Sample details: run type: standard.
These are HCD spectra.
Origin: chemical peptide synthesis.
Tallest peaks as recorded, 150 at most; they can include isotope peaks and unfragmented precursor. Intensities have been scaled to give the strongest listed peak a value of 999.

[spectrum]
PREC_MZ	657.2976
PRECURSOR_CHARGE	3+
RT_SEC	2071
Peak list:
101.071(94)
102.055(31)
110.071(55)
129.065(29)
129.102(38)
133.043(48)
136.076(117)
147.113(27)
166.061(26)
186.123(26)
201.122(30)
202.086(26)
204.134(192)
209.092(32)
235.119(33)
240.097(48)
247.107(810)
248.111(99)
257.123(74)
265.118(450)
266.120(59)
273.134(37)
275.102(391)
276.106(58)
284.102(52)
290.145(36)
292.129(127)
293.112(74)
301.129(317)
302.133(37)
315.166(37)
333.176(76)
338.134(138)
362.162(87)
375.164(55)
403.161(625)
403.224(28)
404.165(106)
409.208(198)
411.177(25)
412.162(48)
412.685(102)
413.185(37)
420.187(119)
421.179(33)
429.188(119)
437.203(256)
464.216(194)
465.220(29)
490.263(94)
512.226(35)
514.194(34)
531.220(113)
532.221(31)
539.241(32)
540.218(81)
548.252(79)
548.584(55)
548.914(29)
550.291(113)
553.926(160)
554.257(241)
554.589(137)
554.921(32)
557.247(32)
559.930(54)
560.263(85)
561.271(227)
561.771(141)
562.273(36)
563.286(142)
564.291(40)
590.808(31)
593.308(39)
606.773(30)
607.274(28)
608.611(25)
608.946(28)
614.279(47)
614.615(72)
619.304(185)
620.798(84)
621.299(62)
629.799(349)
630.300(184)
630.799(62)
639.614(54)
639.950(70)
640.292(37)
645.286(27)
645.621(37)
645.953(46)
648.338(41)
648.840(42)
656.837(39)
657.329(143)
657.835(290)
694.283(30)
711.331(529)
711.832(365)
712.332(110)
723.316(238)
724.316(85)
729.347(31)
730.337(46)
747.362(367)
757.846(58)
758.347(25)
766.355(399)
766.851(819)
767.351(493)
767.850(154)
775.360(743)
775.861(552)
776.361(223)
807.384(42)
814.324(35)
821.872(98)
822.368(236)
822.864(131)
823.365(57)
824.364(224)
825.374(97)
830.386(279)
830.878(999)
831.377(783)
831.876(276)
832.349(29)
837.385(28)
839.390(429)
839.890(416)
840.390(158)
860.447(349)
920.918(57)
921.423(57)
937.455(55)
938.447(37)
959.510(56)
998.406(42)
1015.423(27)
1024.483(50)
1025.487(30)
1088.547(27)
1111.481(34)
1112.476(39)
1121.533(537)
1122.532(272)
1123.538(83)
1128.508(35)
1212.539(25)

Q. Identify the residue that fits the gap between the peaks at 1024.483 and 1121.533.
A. The spacing comes out at 97.050. That corresponds to proline (P), residue mass 97.053.

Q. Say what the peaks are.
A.
  101.071 Q immonium
  102.055 a1
  110.071 H immonium
  129.102 y1-H2O
  133.043 C(cam) immonium
  136.076 Y immonium
  147.113 y1
  186.123 y2-H2O
  201.122 internal SL
  204.134 y2
  235.119 internal HP
  257.123 internal QQ
  265.118 a2
  266.120 a2 M+1
  273.134 internal YH-CO
  275.102 b2-H2O
  276.106 b2-H2O M+1
  292.129 internal YQ
  293.112 b2
  301.129 internal YH
  302.133 internal YH M+1
  315.166 y3-H2O
  333.176 y3
  362.162 y6++
  403.161 b3-H2O
  404.165 b3-H2O M+1
  412.685 y7++
  413.185 y7++ M+1
  420.187 internal YQQ
  429.188 internal QYH
  464.216 y4
  465.220 y4 M+1
  531.220 b4-H2O
  532.221 b4-H2O M+1
  557.247 internal QQYH
  559.930 y14+++
  560.263 y14+++ M+1
  561.271 y10++
  561.771 y10++ M+1
  562.273 y10++ M+2
  563.286 y5
  564.291 y5 M+1
  614.279 y15+++
  614.615 y15+++ M+1
  620.798 y11-H2O++
  621.299 y11-H2O++ M+1
  629.799 y11++
  630.300 y11++ M+1
  630.799 y11++ M+2
  694.283 b5-H2O
  711.331 y12++
  711.832 y12++ M+1
  712.332 y12++ M+2
  723.316 y6
  724.316 y6 M+1
  766.355 y13-H2O++
  766.851 y13-NH3++
  767.351 y13-NH3++ M+1
  767.850 y13-NH3++ M+2
  775.360 y13++
  775.861 y13++ M+1
  776.361 y13++ M+2
  824.364 y7
  825.374 y7 M+1
  830.386 y14-H2O++
  830.878 y14-NH3++
  831.377 y14-NH3++ M+1
  831.876 y14-NH3++ M+2
  839.390 y14++
  839.890 y14++ M+1
  840.390 y14++ M+2
  920.918 y15++
  921.423 y15++ M+1
  937.455 y8
  1015.423 b8-H2O
  1024.483 y9
  1025.487 y9 M+1
  1121.533 y10
  1122.532 y10 M+1
  1123.538 y10 M+2
  1128.508 b9-H2O

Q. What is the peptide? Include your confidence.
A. EYQQYHPSLTC(cam)VMEGK (99%)
Probably mixed in: EPEVLQESLDR, 2+, precursor 657.83. Ions: y2 290.145, y4 490.263, y5 619.304, y6 747.362, y7 860.447, y8 959.510